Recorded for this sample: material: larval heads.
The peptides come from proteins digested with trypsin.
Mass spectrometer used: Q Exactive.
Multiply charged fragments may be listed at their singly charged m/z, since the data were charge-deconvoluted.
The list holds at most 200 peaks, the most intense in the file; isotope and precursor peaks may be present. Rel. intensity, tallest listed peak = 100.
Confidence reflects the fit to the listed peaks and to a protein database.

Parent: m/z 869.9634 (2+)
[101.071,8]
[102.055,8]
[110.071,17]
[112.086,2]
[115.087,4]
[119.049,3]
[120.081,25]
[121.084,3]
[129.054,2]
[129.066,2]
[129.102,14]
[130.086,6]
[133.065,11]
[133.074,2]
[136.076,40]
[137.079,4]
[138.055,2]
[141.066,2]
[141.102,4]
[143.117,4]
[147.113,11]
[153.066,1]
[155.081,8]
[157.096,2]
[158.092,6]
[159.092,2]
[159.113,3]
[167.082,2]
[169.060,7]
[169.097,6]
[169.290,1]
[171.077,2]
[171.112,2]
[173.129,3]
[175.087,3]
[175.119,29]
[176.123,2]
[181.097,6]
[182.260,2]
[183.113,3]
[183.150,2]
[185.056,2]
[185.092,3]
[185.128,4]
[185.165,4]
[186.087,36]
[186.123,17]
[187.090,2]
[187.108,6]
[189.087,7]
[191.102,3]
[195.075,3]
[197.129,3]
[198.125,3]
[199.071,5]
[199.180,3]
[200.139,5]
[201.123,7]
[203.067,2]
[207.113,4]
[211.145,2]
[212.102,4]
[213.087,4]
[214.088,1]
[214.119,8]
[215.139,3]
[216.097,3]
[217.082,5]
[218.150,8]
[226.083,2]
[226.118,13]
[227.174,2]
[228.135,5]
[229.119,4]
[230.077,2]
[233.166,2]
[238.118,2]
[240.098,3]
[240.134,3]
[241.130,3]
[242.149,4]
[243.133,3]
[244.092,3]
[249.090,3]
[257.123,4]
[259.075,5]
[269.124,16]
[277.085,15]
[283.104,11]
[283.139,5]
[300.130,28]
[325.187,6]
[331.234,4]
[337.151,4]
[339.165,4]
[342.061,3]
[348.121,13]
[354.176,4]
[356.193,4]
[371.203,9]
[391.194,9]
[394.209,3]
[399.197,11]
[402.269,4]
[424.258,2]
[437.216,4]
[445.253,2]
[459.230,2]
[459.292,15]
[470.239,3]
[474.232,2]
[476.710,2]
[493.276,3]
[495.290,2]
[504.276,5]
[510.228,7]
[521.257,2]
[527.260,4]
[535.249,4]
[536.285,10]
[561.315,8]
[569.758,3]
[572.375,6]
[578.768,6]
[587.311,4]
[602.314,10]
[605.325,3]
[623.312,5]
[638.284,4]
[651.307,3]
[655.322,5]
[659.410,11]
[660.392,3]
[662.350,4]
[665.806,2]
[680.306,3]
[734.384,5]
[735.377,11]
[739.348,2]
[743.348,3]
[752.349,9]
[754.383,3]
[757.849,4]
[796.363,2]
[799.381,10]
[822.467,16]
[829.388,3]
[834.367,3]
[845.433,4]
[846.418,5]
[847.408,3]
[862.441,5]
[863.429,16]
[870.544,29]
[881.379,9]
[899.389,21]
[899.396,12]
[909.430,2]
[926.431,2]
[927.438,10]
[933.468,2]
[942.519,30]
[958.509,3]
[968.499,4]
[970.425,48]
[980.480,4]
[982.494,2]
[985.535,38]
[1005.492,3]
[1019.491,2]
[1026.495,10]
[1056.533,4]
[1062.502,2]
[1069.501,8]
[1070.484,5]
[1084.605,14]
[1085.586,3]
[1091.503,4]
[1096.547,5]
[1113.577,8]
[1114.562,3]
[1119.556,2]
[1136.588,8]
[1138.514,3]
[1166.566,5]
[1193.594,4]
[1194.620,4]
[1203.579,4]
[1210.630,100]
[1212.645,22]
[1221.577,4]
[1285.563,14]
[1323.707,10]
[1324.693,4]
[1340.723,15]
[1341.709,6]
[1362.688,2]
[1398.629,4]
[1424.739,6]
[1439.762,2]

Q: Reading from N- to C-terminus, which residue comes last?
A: Lysine (K).

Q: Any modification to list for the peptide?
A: No.

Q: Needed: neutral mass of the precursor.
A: With 1.00728 as the proton mass, (m/z − 1.00728) × 2 = 1737.912 Da.

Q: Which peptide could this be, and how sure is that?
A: GQNVQQVYYSIGALAK, probability 99%

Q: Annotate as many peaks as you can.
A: 101.071 imm Q | 129.102 y1-H2O | 130.086 y1-NH3 | 136.076 imm Y | 137.079 imm Y M+1 | 147.113 y1 | 158.092 a2 | 169.060 b2-NH3 | 186.087 b2 | 187.090 b2 M+1 | 200.139 y2-H2O | 201.123 y2-NH3 | 218.150 y2 | 242.149 IGA internal | 283.104 b3-NH3 | 300.130 b3 | 331.234 y3 | 356.193 VQQ internal | 371.203 a4 | 399.197 b4 | 402.269 y4 | 459.292 y5 | 470.239 QNVQ internal | 493.276 y9^2 | 510.228 b5-NH3 | 527.260 b5 | 572.375 y6 | 638.284 b6-NH3 | 655.322 b6 | 659.410 y7 | 662.350 y12-NH3^2 | 754.383 b7 | 822.467 y8 | 968.499 y9-NH3 | 985.535 y9 | 1062.502 b9-H2O | 1084.605 y10 | 1212.645 y11 | 1323.707 y12-NH3 | 1340.723 y12

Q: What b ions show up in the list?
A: b2, b3, b4, b5, b6 and b7.

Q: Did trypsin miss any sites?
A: It has none.